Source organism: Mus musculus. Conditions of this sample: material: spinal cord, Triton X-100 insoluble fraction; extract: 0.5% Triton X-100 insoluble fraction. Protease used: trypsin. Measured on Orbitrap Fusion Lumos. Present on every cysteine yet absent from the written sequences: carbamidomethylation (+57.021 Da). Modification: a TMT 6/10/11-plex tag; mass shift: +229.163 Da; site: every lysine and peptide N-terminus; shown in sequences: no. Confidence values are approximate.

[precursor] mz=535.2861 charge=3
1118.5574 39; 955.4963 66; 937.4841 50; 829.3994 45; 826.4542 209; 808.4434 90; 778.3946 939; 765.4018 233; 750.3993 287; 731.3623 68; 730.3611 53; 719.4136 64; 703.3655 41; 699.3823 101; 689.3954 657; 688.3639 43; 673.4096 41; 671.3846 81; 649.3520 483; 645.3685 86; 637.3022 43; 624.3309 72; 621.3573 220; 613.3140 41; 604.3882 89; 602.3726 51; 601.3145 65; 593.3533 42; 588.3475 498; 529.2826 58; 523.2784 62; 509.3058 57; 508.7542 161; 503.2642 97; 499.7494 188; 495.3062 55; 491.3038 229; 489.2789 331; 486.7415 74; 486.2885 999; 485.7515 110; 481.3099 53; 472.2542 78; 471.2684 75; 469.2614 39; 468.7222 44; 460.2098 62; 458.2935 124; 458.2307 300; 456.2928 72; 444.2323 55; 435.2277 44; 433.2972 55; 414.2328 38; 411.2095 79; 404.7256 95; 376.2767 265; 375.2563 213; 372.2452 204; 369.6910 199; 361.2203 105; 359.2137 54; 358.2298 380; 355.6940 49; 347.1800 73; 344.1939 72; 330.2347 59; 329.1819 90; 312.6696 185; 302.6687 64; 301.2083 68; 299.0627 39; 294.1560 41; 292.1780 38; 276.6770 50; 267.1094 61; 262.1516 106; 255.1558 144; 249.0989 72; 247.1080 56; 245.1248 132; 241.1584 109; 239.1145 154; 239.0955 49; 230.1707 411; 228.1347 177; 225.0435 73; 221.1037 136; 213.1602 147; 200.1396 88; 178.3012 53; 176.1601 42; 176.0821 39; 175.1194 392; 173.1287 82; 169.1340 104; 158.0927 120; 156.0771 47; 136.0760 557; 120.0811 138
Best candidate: QQYEHTVQVSR
Match confidence: very high
Formula: C66[13C]4H111N20[15N]O22
Theoretical neutral mass: 1602.8317 Da
Mass error: +3.0 ppm
Explained intensity: 65%
Cleavages seen: 10 of 10
From protein: SEC14-like protein 2 (Sec14l2, Q99J08)
Position in protein: 276-286
Observed mass: 1602.836 Da
Residues the ladder does not order: none
Identified fragments: 486.2885 is b2, 778.3946 is b4, 689.3954 is y6, 136.0760 is Imm-Y, 588.3475 is y5, 649.3520 is b3, 230.1707 is whole tag, 175.1194 is y1, 358.2298 is b1, 489.2789 is y4, 458.2307 is b5²⁺, 750.3993 is a4, 621.3573 is a3, 826.4542 is y7, 499.7494 is b6-H2O²⁺, 228.1347 is internal-VQ, 508.7542 is b6²⁺, 239.1145 is internal-HT, 221.1037 is internal-HT-H2O, 245.1248 is y2-NH3, 458.2935 is a2, 158.0927 is y1-NH3, 262.1516 is y2, 361.2203 is y3, 404.7256 is y7-H2O²⁺, 329.1819 is internal-TVQ, 808.4434 is y7-H2O, 200.1396 is internal-VQ-CO, 671.3846 is y6-H2O, 472.2542 is y4-NH3, 471.2684 is y4-H2O, 344.1939 is y3-NH3, 249.0989 is internal-EH-H2O, 955.4963 is y8, 267.1094 is internal-EH, 330.2347 is a1, 529.2826 is parent-H2O³⁺, 937.4841 is y8-H2O, 613.3140 is b8-H2O²⁺, 1118.5574 is y9, 469.2614 is b2-NH3, 414.2328 is internal-VQVS
Likely interfering peptide: AAHDNM[Oxidation]DIDK/3 at m/z 535.28, with 372.2452 is b2, 376.2767 is y1, 491.3038 is y2, 509.3058 is b3, 604.3882 is y3, 624.3309 is b4, 719.4136 is y4